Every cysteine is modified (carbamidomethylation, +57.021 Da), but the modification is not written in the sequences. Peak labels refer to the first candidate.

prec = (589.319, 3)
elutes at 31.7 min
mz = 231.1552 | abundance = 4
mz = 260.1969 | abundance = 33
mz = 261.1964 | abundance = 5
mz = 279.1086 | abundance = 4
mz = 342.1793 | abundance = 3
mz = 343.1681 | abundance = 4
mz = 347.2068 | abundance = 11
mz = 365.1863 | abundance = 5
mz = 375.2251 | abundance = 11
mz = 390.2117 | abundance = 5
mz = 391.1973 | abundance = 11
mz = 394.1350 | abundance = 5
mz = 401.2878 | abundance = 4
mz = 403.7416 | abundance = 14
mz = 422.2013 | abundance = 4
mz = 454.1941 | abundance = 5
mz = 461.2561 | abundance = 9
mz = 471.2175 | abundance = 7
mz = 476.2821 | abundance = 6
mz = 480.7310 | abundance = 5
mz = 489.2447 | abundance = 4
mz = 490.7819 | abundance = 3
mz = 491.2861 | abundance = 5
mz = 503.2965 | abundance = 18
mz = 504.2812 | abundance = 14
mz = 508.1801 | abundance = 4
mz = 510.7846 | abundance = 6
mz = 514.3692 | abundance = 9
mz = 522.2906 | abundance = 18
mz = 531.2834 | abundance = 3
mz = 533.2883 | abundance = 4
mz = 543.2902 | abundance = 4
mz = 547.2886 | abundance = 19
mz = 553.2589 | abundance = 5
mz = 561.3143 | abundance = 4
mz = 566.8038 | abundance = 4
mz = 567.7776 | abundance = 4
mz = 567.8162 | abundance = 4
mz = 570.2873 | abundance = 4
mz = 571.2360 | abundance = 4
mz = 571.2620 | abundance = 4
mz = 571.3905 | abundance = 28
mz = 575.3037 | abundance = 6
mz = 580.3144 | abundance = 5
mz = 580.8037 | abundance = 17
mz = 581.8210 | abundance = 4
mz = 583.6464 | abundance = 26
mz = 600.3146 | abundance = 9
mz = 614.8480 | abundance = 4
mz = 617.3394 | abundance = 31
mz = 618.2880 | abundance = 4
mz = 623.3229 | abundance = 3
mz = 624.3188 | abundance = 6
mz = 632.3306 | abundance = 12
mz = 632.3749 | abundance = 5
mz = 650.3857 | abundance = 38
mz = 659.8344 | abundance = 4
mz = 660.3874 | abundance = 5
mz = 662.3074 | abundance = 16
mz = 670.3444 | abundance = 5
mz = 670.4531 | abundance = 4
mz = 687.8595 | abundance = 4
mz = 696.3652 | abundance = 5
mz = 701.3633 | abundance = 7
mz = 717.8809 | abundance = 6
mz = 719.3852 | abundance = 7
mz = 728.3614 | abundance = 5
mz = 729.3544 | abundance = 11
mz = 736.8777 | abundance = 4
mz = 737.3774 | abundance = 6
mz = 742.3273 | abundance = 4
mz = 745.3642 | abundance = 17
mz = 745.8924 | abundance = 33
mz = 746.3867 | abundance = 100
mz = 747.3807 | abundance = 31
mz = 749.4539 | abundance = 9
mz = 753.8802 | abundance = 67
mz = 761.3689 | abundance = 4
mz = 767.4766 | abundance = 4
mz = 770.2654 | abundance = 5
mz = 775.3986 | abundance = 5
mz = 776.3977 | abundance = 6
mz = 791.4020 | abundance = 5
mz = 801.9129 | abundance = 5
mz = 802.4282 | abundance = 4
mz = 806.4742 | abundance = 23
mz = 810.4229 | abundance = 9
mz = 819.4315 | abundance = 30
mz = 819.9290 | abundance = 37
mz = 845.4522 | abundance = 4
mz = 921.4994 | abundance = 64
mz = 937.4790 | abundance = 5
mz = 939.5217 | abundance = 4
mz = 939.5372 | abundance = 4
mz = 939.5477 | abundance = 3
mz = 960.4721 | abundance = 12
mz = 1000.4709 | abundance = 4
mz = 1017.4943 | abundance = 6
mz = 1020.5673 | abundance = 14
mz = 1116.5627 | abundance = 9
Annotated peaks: 260.1969 (y2), 375.2251 (y3), 522.2906 (y4), 650.3857 (y5), 749.4539 (y6), 806.4742 (y7), 403.7416 (y7++), 921.4994 (y8), 461.2561 (y8++), 1020.5673 (y9), 510.7846 (y9++), 575.3037 (y10++), 632.3306 (y11++), 745.8924 (y14++), 819.4315 (y15++), 390.2117 (b4), 503.2965 (b5), 617.3394 (b6), 746.3867 (b7), 845.4522 (b8), 960.4721 (b9), 1017.4943 (b10), 1116.5627 (b11), 696.3652 (b13++), 753.8802 (b14++), 810.4229 (b15++), 504.2812 (y4-H2O), 632.3749 (y5-H2O), 623.3229 (y11-H2O++), 737.3774 (y14-NH3++), 600.3146 (b6-NH3), 728.3614 (b7-H2O), 729.3544 (b7-NH3), 1000.4709 (b10-NH3), 687.8595 (b13-NH3++), 745.3642 (b14-NH3++), 801.9129 (b15-NH3++), 583.6464 (precursor-NH3+++), 391.1973 (KFD internal), 819.9290 (y15++ M+1)
Rank 1: KFGGINEVDGVKFDLK [firm]
Formula: C81H128N20O24
Theoretical neutral mass: 1764.9410 Da
Matched intensity: 67%
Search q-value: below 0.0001
Measured neutral mass: 1764.935 Da

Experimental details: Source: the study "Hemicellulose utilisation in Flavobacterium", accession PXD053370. The biological source of the sample is Flavobacterium sp. F52. The sample: strain: DSM2064 (UW101); material: whole cells; medium: minimal A medium with glucose. The proteins underwent trypsin digestion. These spectra were measured on Orbitrap Fusion.